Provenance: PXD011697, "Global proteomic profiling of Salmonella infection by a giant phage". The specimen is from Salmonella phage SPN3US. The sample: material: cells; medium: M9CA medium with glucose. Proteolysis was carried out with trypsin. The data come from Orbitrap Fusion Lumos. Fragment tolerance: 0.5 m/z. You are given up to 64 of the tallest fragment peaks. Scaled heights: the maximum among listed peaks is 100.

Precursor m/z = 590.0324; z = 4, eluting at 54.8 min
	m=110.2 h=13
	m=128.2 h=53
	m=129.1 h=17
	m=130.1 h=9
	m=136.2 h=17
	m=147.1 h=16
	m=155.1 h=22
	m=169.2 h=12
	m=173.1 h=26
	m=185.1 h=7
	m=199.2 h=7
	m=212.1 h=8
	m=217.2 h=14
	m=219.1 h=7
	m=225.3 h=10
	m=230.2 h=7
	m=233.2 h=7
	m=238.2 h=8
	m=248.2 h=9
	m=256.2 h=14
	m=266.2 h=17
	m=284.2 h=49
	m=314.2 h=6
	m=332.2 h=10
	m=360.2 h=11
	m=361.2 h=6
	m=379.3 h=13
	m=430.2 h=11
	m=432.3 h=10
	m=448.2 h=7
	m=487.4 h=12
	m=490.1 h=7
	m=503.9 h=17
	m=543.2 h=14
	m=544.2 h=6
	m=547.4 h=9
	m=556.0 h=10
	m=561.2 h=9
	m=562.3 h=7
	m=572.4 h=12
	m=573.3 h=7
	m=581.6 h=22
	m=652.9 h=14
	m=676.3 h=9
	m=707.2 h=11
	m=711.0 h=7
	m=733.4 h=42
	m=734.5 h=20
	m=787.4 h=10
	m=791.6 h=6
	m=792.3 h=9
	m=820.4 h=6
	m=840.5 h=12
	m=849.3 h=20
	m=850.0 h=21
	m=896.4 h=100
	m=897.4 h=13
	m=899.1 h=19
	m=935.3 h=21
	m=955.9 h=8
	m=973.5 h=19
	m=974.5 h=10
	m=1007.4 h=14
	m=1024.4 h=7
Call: AGTAM[Oxidation]LVDDYGHHPTEVDATIK
P(correct): 0.98
Modifications: oxidation on M5; Chemical formula: C101H157N27O36S; Monoisotopic mass: 2356.1005 Da; Cleavages seen: 10 of 21; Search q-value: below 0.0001; Precursor neutral mass: 2356.100 Da; Stretches of unproven order: A1-T3, A4-M5, G11-H13, P14-V17, A19-I21
Labelled peaks: 110.2 = immonium H, 136.2 = immonium Y, 147.1 = y1, 212.1 = b3-H2O, 230.2 = b3, 432.3 = y4, 448.2 = b5, 487.4 = y9^2, 490.1 = y13^3, 543.2 = b6-H2O, 544.2 = b6-H2O+i, 547.4 = y5, 556.0 = b11^2 or y10^2, 561.2 = b6, 652.9 = y12^2, 792.3 = y14^2 or b15^2, 849.3 = y15^2, 899.1 = y16^2, 973.5 = y9, 974.5 = y9+i